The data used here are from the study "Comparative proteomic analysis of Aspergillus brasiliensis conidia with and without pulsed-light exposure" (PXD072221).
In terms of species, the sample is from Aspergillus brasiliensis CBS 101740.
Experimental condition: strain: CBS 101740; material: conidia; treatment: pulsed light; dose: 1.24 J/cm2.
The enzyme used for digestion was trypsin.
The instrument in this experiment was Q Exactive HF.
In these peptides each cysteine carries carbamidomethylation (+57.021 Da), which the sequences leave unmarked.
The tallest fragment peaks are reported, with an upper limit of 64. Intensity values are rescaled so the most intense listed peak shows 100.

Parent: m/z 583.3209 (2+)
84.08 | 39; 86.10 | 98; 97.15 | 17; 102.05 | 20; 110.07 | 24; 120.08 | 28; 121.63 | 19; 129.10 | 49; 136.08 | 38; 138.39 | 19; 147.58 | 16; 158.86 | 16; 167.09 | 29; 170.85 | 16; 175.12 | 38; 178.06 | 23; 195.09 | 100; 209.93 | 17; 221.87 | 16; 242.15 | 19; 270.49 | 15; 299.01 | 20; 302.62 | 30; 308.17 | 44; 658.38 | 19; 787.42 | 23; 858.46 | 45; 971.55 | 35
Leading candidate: GHLAEAADLLR (almost certain, 99%)
Modifications: none; Formula: C50H84N16O16; Theoretical neutral mass: 1164.6251 Da; Error: +1.8 ppm; Explained intensity: 55%; Backbone bonds with an ion: 5 of 10; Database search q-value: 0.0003; Protein: Nuclear pore complex protein Nup85 (ASPBRDRAFT_137580, A0A1L9U4G9); Residues: 415-425; Measured neutral mass: 1164.627 Da; Residues the ladder does not order: G1-H2, A6-L10
Fragment matches:
84.08 | 39 = ?; 86.10 | 98 = immonium L/I; 97.15 | 17 = ?; 102.05 | 20 = immonium E; 110.07 | 24 = immonium H; 120.08 | 28 = ?; 121.63 | 19 = ?; 129.10 | 49 = ?; 136.08 | 38 = ?; 138.39 | 19 = ?; 147.58 | 16 = ?; 158.86 | 16 = ?; 167.09 | 29 = a2; 170.85 | 16 = ?; 175.12 | 38 = y1; 178.06 | 23 = ?; 195.09 | 100 = b2; 209.93 | 17 = ?; 221.87 | 16 = ?; 242.15 | 19 = ?; 270.49 | 15 = ?; 299.01 | 20 = ?; 302.62 | 30 = ?; 308.17 | 44 = b3; 658.38 | 19 = y6; 787.42 | 23 = y7; 858.46 | 45 = y8; 971.55 | 35 = y9